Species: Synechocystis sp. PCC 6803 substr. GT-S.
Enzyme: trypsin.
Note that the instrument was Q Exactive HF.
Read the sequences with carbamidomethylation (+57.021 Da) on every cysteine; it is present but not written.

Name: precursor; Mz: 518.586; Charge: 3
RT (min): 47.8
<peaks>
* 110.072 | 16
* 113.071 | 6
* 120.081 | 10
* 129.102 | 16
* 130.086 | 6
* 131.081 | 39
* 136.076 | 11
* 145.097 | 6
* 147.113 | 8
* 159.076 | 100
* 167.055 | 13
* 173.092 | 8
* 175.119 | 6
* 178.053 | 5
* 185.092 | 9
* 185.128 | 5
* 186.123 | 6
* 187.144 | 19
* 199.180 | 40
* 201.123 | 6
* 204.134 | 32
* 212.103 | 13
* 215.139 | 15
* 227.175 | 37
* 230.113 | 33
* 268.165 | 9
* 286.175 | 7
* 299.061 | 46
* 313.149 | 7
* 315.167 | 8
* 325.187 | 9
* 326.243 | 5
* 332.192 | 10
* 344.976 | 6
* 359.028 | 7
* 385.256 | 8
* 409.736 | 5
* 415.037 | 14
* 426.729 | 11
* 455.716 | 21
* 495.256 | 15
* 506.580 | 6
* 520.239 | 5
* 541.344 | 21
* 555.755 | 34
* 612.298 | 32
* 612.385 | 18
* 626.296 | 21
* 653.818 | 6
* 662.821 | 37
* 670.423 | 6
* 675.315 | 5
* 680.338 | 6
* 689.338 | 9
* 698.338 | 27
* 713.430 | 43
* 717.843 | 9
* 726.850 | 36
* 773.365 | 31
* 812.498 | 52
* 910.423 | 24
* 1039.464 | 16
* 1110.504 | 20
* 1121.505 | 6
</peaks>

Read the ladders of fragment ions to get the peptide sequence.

The 3+ precursor at m/z 518.586 corresponds to a neutral mass of 1552.736 Da.

Take water plus a proton (19.018) as the start and read the y series from the C-terminus:
y1 147.113: +128.095 = K
y2 204.134: +57.021 = G
y3 332.192: +128.058 = Q
y4 495.256: +163.064 = Y
y5 626.296: +131.040 = M
y6 773.365: +147.069 = F
y7 910.423: +137.058 = H
y8 1039.464: +129.041 = E
y9 1110.504: +71.040 = A
Delta (MH+ - last y): 443.24 = an open gap

b series, reading in from the N-terminus, initial value a proton (1.007):
b2 159.076: +158.069 = a gap (could be A + S, or G + T, in either order)
b3 230.113: +71.037 = A

Between the cleavages of b 230.113 and y 1110.504, by the precursor mass: 214.13 = a gap (could be L/I + T, in either order)

Partial sequence: <gap 158.069>A<gap 214.13>AEHFMYQGK.

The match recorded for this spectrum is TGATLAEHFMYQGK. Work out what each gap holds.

The gap of 158.069 is TG, calculated 158.069.
The gap of 214.13 is TL, calculated 214.132.
Whole peptide: calculated 1552.734 Da, measured 1552.736.

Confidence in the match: 99%
Explained peaks: 110.072 is immonium H, 120.081 is immonium F, 129.102 is y(1)-H2O, 130.086 is y(1)-NH3, 131.081 is a(2), 136.076 is immonium Y, 145.097 is internal AT-CO, 147.113 is y(1), 159.076 is b(2), 173.092 is internal AT, 185.128 is internal LA, 186.123 is y(2)-H2O, 187.144 is internal TL-CO, 204.134 is y(2), 212.103 is b(3)-H2O, 215.139 is internal TL, 230.113 is b(3), 268.165 is internal ATL-H2O, 286.175 is internal ATL, 313.149 is b(4)-H2O, 315.167 is y(3)-NH3, 332.192 is y(3), 455.716 is y(7)(2+), 495.256 is y(4), 520.239 is y(8)(2+), 555.755 is y(9)(2+), 612.298 is y(10)(2+), 626.296 is y(5), 653.818 is y(11)-H2O(2+), 662.821 is y(11)(2+), 689.338 is y(12)-H2O(2+), 698.338 is y(12)(2+), 717.843 is y(13)-H2O(2+), 726.850 is y(13)(2+), 773.365 is y(6), 910.423 is y(7), 1039.464 is y(8), 1110.504 is y(9)